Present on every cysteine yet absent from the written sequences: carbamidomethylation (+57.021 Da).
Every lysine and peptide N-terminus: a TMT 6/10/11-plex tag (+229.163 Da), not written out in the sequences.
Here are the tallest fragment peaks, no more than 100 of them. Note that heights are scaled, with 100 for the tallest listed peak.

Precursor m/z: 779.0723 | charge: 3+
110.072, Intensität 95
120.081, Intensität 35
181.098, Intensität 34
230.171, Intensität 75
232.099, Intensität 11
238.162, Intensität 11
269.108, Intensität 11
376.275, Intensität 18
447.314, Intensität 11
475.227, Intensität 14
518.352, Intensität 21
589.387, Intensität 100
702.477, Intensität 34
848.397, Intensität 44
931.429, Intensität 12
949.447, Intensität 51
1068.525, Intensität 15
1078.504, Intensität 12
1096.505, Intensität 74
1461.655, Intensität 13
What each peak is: 376.28 y1 +K; 447.31 y2 +A; 518.35 y3 +A; 589.39 y4 +A; 702.48 y5 +I; 848.40 b6; 949.45 b7 +T; 1096.51 b8 +F; 931.43 b7-H2O; 1078.50 b8-H2O; 1068.53 a8; 269.11 internal MH; 110.07 immonium H; 120.08 immonium F; 230.17 cleaved tag
Assignment: SQSSNDTFPTAMHIAAAK
How sure: 90%
Competing matches: none
PTMs: only the fixed ones
Precursor error: -4.0 ppm
Intensity explained: 88%
Cleavages seen: 8 of 17
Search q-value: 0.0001
Source protein: Fumarate hydratase, mitochondrial (fh, Q7SX99)
Position in protein: 183-200
Organism: Danio rerio

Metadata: This one is from Danio rerio. The sample: material: liver; time: 21 days exposure. The protein sample was treated with trypsin for digestion. MS used: Q Exactive.